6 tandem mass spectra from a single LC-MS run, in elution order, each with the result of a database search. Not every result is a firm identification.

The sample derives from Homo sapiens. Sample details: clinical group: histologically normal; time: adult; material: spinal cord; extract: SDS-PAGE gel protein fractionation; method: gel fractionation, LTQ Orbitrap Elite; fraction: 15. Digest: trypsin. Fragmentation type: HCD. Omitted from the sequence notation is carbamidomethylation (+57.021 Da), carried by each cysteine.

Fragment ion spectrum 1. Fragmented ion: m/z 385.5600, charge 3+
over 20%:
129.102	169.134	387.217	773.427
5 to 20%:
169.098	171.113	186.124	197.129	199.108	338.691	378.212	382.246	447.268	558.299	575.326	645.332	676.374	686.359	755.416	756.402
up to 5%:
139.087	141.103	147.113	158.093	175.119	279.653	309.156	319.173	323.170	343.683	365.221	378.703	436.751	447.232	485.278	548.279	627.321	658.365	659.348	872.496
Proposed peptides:
- GKPVPTQGSRK | 0.99
Matched intensity: 90%; Cleavages seen: 7 of 10
Peak assignments:
y1-H2O 129.102
y1 147.113
b2-NH3 169.098
PV-CO internal 169.134
PT-CO internal 171.113
b2 186.124
PV internal 197.129
PT internal 199.108
y5-NH3(2+) 279.653
y6(2+) 338.691
b4-NH3 365.221
y7-H2O(2+) 378.212
y7-NH3(2+) 378.703
b4 382.246
y7(2+) 387.217
y8(2+) 436.751
y4 447.268
y9(2+) 485.278
y5-NH3 558.299
y5 575.326
PTQGSR internal 627.321
y6-H2O 658.365
y6-NH3 659.348
y6 676.374
y7-H2O 755.416
y7-NH3 756.402
y7 773.427
y8 872.496

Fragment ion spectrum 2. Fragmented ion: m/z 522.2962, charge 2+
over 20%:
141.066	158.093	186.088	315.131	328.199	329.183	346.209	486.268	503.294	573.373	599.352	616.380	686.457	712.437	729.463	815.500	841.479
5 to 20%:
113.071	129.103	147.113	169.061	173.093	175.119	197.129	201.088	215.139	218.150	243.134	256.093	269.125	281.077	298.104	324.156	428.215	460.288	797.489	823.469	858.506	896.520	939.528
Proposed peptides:
- NAELLRQ(deam)AK | 0.50
- NAELLR(cit)QAK | 0.45
Positional isomers that this scan does not fully resolve.
Peak assignments, assuming the first:
y1-H2O 129.103
y1 147.113
a2 158.093
b2-NH3 169.061
AE-CO internal 173.093
b2 186.088
AE internal 201.088
EL-CO internal 215.139
y2 218.150
EL internal 243.134
b3-NH3 298.104
b3 315.131
y3-H2O 329.183
b4 428.215
y4-NH3 486.268
y4 503.294
y5-NH3 599.352
y5 616.380
y6-NH3 712.437
y6 729.463
y7-NH3 841.479
y7 858.506

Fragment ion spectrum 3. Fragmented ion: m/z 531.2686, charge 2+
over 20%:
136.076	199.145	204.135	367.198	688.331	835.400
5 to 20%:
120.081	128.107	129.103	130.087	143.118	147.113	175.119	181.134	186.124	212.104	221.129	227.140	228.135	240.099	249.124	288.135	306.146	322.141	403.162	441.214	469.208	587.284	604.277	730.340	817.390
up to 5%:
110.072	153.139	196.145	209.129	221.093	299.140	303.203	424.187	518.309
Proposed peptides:
- (ac)-AIFTGYYGK | 0.99
Matched intensity: 77%; Cleavages seen: 6 of 8
Peak assignments:
Imm-F 120.081
y1-H2O 129.103
y1-NH3 130.087
Imm-Y 136.076
y1 147.113
y2-H2O 186.124
a2 199.145
y2 204.135
b2-H2O 209.129
GY internal 221.093
FT-CO internal 221.129
b2 227.140
FT internal 249.124
FTG-H2O internal 288.135
FTG internal 306.146
TGY internal 322.141
y3 367.198
FTGY internal 469.208
y5 587.284
y6 688.331
y7-H2O 817.390
y7 835.400

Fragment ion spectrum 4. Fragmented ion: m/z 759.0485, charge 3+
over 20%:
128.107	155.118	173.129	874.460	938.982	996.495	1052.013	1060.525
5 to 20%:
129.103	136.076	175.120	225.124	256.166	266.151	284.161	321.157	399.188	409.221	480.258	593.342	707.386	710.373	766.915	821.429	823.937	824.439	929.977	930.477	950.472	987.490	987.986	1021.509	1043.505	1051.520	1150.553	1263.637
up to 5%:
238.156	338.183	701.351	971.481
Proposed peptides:
- (ac)-LQDETNLRLEAENNLAAYR | 0.99
Matched intensity: 86%; Cleavages seen: 18 of 18
Peak assignments:
a1 128.107
Imm-Y 136.076
y1 175.120
a2 256.166
b2-H2O 266.151
b2 284.161
y2-NH3 321.157
y2 338.183
b3 399.188
y3 409.221
y4 480.258
y5 593.342
y6 707.386
y12(2+) 710.373
y13(2+) 766.915
y7 821.429
y14(2+) 823.937
y14(2+) 13C 824.439
y15(2+) 874.460
y16-H2O(2+) 929.977
y16-NH3(2+) 930.477
y16(2+) 938.982
y8 950.472
y17-H2O(2+) 987.490
y17-NH3(2+) 987.986
y17(2+) 996.495
y9 1021.509
y18-H2O(2+) 1051.520
y18-NH3(2+) 1052.013
y18(2+) 1060.525
y10 1150.553
y11 1263.637

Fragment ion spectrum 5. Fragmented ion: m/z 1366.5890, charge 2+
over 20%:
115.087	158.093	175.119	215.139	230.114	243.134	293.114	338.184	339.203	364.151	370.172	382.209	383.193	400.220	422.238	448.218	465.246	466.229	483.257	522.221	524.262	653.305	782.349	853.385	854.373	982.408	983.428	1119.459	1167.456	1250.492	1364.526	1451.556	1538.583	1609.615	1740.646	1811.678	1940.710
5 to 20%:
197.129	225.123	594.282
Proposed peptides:
- EIRTQ(deam)YEAMASSNMHEAEEWYR | 0.60
- EIR(cit)TQYEAMASSNMHEAEEWYR | 0.15
- EIRTQYEAMASSN(deam)MHEAEEWYR | 0.10
- EIRTQYEAMASSNMHEAEEWYR with an M+1 precursor | 0.05
Peak assignments, assuming the first:
y1-NH3 158.093
y1 175.119
a2 215.139
b2-H2O 225.123
b2 243.134
y2 338.184
YEA internal 364.151
b3-NH3 382.209
b4-NH3 483.257
y3 524.262
y4 653.305
y5 782.349
y6 853.385

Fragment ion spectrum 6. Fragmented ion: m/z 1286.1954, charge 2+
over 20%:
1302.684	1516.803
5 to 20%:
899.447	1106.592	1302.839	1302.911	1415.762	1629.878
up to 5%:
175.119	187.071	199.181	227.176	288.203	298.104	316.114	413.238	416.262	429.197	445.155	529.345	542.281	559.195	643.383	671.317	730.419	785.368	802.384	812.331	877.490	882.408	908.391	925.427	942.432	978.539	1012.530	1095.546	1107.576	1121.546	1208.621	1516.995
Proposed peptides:
- LLEGEENRITIPVQ(deam)TFSNLQIR | 0.75
- LLEGEEN(deam)RITIPVQTFSNLQIR | 0.15
Positional isomers that this scan does not fully resolve.
Peak assignments, assuming the first:
y1 175.119
a2 199.181
b2 227.176
y2 288.203
b4 413.238
y3 416.262
y4 529.345
b5 542.281
y5 643.383
b6 671.317
y6 730.419
b7 785.368
y7 877.490
y8 978.539
y9 1107.576